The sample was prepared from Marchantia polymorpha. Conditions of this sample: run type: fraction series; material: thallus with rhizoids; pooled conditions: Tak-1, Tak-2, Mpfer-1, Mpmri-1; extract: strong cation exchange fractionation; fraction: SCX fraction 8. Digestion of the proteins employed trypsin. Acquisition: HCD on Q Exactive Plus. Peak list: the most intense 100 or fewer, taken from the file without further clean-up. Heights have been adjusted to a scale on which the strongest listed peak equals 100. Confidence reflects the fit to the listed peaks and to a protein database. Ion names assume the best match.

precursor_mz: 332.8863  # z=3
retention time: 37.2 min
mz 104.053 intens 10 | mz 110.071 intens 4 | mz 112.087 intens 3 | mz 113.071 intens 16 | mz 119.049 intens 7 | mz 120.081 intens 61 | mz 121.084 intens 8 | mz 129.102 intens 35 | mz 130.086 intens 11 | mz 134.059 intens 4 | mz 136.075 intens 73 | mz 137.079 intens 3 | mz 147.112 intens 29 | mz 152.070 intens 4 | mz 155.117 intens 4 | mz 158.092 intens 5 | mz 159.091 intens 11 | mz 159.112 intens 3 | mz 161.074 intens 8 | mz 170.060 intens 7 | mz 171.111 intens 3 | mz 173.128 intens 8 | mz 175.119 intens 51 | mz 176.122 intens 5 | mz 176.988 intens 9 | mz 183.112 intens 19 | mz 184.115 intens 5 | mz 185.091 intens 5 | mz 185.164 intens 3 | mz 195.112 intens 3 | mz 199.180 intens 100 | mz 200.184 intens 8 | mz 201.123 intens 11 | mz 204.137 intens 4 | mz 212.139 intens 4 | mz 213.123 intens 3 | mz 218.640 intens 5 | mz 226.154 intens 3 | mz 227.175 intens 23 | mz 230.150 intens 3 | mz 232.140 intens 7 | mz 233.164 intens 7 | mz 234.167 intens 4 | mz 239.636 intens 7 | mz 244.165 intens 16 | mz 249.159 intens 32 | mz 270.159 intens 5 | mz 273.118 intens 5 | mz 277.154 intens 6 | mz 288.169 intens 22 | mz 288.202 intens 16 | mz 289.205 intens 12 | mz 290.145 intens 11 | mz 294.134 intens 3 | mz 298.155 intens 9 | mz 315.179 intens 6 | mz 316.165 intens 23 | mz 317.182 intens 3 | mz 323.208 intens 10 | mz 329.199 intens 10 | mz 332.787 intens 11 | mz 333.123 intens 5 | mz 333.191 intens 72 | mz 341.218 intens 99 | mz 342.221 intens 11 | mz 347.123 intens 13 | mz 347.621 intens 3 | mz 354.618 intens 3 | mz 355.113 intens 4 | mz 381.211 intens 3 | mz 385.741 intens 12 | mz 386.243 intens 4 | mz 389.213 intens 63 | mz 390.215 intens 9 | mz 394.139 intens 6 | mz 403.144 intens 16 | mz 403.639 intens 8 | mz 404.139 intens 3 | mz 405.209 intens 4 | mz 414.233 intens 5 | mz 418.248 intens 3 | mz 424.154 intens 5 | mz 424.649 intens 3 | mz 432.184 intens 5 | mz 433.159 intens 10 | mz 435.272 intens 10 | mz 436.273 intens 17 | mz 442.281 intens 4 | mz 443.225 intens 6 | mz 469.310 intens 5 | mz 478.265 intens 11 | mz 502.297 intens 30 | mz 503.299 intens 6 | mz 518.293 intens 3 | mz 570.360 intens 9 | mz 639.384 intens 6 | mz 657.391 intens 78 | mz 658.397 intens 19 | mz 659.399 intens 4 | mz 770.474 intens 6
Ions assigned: 129.102 y1-H2O+ | 130.086 y1-NH3+ | 147.112 y1+ | 171.111 y3++ | 199.180 a2+ | 200.184 a2+ iso1 | 226.154 y2-H2O+ | 227.175 b2+ | 244.165 y2+ | 317.182 STK internal | 323.208 y3-H2O+ | 329.199 y6++ | 341.218 y3+ | 342.221 y3+ iso1 | 385.741 y7++ | 386.243 y7++ iso1 | 414.233 STKP internal | 442.281 y8++ | 469.310 y4+ | 570.360 y5+ | 639.384 y6-H2O+ | 657.391 y6+ | 658.397 y6+ iso1 | 659.399 y6+ iso2 | 770.474 y7+
Rank 1: ILISTKPPK, 99%
Backbone bonds with an ion: 8 of 8; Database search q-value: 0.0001; Neutral mass: 995.637 Da; Order taken from the database: none